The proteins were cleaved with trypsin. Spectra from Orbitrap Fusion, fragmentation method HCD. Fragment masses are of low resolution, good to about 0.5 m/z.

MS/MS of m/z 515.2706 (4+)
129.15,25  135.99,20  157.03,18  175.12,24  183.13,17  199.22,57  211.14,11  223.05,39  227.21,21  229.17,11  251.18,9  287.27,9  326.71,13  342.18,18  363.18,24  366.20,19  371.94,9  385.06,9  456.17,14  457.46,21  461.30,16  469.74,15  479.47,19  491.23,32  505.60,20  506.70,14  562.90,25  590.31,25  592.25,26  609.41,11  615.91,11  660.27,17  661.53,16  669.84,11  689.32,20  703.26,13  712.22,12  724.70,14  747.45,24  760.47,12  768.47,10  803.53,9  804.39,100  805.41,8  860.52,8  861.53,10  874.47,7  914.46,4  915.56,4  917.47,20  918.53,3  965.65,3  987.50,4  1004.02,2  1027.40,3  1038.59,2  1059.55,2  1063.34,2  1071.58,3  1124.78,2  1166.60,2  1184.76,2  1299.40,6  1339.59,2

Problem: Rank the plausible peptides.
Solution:
  SYDVKHPSPLLTQTQTSR | near certain

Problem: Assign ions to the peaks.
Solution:
- imm. Y, 135.99
- y1-H2O, 157.03
- y1, 175.12
- a2, 223.05
- b2, 251.18
- y3, 363.18
- b3, 366.20
- y4, 491.23
- b10++, 562.90
- y5, 592.25
- b12++, 669.84
- y6-NH3, 703.26
- y7-NH3, 804.39
- y7-NH3 isotope, 805.41
- b8, 914.46
- y8-NH3, 917.47
- y8-NH3 isotope, 918.53